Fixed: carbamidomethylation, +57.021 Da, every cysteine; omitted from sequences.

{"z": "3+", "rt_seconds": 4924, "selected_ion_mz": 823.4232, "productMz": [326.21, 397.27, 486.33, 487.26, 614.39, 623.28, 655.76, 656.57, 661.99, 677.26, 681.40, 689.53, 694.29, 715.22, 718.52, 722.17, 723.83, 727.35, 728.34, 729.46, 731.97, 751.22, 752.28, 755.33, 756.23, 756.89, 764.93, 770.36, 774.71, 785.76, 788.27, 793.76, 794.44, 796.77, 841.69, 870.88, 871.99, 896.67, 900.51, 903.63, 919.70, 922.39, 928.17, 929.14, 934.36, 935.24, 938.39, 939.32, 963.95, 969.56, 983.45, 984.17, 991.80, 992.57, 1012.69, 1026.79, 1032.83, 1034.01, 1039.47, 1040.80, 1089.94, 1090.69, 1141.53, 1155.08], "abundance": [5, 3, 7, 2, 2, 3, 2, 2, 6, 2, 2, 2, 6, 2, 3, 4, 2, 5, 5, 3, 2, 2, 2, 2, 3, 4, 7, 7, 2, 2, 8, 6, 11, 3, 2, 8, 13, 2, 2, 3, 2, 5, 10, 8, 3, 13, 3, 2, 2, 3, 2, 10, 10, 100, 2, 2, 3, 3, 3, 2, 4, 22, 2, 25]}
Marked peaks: {"y5": 486.33, "y6": 614.39, "y17^2": 935.24, "b8": 938.39, "b9": 1039.47, "b13^2": 764.93, "b16^2": 928.17, "b18^2": 1040.80, "b20^2": 1155.08, "b17^2 or y18-NH3^2": 991.80, "y5 isotope": 487.26, "b8 isotope": 939.32}
Likeliest peptide: DPKEEEPITKPYTVINQPVEAA [99%]
Modifications: none
Calculated mass: 2467.2482 Da
Intensity explained: 22%
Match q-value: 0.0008
Source protein: Small ribosomal subunit protein uS3 (rps3, O60128)
Residues: 211-232
Precursor neutral mass: 2467.248 Da
Termini: one end was not made by the enzyme

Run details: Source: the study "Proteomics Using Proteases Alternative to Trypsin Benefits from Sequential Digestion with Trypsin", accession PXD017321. The sample originates from Schizosaccharomyces pombe OY26. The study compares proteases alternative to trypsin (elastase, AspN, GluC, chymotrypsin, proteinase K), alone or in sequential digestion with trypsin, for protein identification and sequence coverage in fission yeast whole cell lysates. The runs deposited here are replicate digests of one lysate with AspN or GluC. Sample conditions: strain: oy26; material: whole cell lysate; extract: in-gel digest with AspN. The proteins had been digested by Asp-N. The peptide ions were fragmented by CID; the mass spectrometer was LTQ Orbitrap Elite. Fragment masses are of low resolution, good to about 0.5 m/z.